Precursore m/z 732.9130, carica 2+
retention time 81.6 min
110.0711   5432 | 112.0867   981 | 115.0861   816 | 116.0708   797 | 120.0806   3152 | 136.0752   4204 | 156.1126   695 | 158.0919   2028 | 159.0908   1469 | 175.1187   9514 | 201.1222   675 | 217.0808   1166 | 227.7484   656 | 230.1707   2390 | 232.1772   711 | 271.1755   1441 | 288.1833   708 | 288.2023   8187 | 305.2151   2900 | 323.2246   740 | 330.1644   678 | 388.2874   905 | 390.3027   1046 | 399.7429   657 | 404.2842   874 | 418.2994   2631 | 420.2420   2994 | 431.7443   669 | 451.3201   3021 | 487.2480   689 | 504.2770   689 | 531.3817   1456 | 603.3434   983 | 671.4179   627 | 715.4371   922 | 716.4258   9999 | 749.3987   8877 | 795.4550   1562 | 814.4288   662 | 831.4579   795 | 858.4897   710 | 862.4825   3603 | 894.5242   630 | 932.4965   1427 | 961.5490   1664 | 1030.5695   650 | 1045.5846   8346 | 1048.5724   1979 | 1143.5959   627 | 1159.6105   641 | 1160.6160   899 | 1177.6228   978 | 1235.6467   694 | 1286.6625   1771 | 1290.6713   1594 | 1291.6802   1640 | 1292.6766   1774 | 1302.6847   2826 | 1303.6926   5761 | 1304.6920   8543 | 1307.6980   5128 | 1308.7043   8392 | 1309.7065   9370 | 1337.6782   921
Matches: {"[+304.2071]-DLTDIVSELR": "confident"}
PTMs: a TMTpro tag on the N-terminus | Elemental formula: C57[13C]7H110N14[15N]2O22 | Backbone bonds with an ion: 9 of 9 | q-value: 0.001 | Protein match: Alpha-ketoglutarate-dependent dioxygenase FTO (FTO, Q9C0B1) | Measured neutral mass: 1463.811 Da | Termini: one end was not made by the enzyme
Fragment assignments:
112.0867,imm. R-NH3
158.0919,y1-NH3
175.1187,y1
217.0808,internal TD
271.1755,y2-NH3
288.2023,y2
305.2151,cleaved tag
330.1644,internal LTD
420.2420,b1
487.2480,y4-NH3
504.2770,y4
603.3434,y5
716.4258,y6
749.3987,b4
814.4288,y7-NH3
831.4579,y7
862.4825,b5
932.4965,y8
961.5490,b6
1030.5695,b7-H2O
1045.5846,y9
1048.5724,b7
1159.6105,b8-H2O
1160.6160,b8-H2O M+1
1177.6228,b8

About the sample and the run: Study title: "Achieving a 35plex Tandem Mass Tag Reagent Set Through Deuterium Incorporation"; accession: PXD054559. The sample was sourced from Homo sapiens. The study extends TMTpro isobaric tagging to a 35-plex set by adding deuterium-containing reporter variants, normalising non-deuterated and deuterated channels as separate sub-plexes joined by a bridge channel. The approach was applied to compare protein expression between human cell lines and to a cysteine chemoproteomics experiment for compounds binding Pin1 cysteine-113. Sample details: material: cells. Enzyme: trypsin. Fragmented by HCD.